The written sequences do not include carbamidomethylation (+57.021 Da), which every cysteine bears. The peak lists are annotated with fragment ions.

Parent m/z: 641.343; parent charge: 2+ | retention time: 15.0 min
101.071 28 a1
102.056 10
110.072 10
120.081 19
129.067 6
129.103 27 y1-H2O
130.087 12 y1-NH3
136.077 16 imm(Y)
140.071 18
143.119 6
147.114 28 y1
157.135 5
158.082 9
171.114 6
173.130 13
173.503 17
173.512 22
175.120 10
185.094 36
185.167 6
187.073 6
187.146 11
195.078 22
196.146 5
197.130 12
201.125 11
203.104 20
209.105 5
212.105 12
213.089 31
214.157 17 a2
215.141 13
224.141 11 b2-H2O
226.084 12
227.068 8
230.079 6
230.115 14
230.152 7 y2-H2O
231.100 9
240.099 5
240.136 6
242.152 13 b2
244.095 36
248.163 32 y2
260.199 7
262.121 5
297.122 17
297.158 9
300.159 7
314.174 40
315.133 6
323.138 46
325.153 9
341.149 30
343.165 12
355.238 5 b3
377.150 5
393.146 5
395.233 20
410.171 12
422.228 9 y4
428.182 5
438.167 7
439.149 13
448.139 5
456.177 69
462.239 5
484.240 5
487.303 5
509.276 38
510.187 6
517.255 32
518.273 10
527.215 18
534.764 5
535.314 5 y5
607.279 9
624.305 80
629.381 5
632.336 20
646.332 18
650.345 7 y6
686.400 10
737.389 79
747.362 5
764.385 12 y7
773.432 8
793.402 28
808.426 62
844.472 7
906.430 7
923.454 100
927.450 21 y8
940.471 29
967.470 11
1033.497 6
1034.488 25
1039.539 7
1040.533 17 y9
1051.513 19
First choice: QLIYNDISSTK (secure, 99%)
Chemical formula: C56H92N14O20
Theoretical neutral mass: 1280.6612 Da
Matched intensity: 16%
Bonds covered: 8 of 10
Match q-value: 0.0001
Probably mixed in: ETQDALDNFTK [z=2] - b2 = 231.100, y3 = 395.233, y4 = 509.276, y5 = 624.305, y6 = 737.389, y7 = 808.426, y8 = 923.454, y9 = 1051.513

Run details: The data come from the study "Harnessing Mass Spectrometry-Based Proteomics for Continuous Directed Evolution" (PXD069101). Derived from Saccharomyces cerevisiae. The sample: method: nano C18 LC, Orbitrap Fusion DDA, label-free. For digestion, trypsin was used. Peptide fragmentation: HCD.